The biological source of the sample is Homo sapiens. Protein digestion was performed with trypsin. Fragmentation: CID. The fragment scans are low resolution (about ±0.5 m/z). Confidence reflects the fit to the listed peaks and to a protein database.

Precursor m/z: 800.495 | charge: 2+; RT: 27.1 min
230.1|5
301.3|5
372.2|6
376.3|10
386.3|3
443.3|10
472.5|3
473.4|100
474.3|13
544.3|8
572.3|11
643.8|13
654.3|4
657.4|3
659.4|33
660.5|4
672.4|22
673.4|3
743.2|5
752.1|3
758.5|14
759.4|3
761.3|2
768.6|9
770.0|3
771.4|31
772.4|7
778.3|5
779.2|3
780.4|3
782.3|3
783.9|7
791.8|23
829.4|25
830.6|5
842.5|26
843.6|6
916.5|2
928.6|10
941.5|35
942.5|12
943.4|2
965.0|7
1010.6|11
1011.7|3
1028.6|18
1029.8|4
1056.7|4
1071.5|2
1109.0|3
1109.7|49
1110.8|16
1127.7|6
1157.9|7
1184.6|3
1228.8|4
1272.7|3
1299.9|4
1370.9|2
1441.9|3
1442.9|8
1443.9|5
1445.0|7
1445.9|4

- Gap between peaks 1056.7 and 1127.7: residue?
  The residue mass of alanine (A) is 71.0, which matches the gap of 71.0.

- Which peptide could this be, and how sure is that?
  [TMT6plex]-SVINASAAIAPK[TMT6plex]
Estimated probability: 0.99

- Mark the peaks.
  376.3 y1; 473.4 y2; 474.3 y2 iso1; 544.3 y3; 657.4 y4; 791.8 precursor-H2O++; 1028.6 a9; 1056.7 b9; 1109.7 b10-H2O; 1110.8 b10-H2O iso1; 1127.7 b10; 1184.6 y10

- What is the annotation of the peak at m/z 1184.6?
  Assignment for m/z 1184.6: y10, i.e. the last 10 residues (INASAAIAPK), charge 1+.

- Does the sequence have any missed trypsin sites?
  The peptide contains none.